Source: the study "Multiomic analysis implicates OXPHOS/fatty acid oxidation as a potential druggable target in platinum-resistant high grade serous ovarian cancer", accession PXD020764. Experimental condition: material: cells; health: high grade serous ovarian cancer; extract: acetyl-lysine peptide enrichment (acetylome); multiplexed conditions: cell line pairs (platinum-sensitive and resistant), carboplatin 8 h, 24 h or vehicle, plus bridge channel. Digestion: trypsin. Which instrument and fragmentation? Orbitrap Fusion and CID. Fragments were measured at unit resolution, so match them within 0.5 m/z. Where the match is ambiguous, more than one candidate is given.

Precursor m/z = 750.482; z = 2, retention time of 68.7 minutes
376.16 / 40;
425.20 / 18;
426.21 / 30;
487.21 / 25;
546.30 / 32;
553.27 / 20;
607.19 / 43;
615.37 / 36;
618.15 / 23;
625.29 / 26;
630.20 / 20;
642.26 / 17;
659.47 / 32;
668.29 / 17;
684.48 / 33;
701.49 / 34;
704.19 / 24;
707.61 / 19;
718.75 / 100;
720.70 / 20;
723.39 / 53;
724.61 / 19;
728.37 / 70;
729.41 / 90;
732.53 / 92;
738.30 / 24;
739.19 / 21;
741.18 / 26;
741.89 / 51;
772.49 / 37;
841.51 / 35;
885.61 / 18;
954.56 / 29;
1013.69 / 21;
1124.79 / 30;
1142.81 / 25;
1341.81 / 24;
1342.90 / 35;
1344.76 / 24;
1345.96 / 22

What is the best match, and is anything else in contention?
(+229.16)-QEQLLLK(+42.01)K(+229.16)
Chance of being right: 0.99
Other candidates: none found

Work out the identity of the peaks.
{"y1": 376.16, "b2": 487.21, "y2": 546.30, "b3": 615.37, "y3": 659.47, "b4": 728.37, "y4": 772.49, "b5": 841.51, "y5": 885.61, "b6": 954.56, "y6": 1013.69, "b7": 1124.79, "y7": 1142.81}

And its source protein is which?
Signal transducer and activator of transcription 1-alpha/beta (STAT1, P42224), residues 194 to 201.

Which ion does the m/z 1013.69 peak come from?
m/z 1013.69, ion y6, the last 6 residues (QLLLKK), charge 1+.

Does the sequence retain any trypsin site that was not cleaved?
Missed sites: 0.